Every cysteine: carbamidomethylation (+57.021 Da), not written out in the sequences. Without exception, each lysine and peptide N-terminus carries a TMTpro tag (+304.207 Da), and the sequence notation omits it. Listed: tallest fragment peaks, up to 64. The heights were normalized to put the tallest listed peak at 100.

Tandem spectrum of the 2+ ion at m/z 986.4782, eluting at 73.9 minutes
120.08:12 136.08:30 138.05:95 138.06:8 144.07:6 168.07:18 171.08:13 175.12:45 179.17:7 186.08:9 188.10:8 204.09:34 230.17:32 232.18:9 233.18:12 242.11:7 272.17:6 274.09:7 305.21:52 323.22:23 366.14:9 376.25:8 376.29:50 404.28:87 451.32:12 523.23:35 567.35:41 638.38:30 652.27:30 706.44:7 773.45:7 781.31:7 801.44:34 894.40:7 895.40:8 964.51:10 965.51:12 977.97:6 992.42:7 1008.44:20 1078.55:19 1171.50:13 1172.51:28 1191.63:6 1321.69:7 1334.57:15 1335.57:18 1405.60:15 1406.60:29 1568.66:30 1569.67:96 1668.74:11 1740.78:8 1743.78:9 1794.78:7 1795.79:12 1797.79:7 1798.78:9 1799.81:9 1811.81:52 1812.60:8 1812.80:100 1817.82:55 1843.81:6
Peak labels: b1 404.28; whole tag 305.21; a1 376.29; y1 175.12; b2 567.35; y4 523.23; b4 801.44; Imm-Y 136.08; b3 638.38; y5 652.27; y12 1568.66; y8 1008.44; b6 1078.55; y10 13C 1335.57; y10 1334.57; y11 1405.60; y9 1171.50; b5 13C 965.51; b5 964.51; a4 773.45; y6 781.31; y7 894.40; b7 1191.63; prec-NH3^2+ 977.97
Peptide: VYAYYNLEESCTR (prob. 0.99)
Mods: only the fixed ones; Chemical formula: C81[13C]7H131N19[15N]2O28S; Monoisotopic mass: 1970.9369 Da; Mass error: +2.5 ppm; Cleavages seen: 10 of 12; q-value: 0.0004; Source protein: Complement C3 (C3, P01024); Protein positions: 1479-1491; Organism: Homo sapiens

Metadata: The biological source of the sample is Homo sapiens. Peptides were produced with trypsin as the protease. Instrument: Orbitrap Exploris 480; fragmentation: HCD.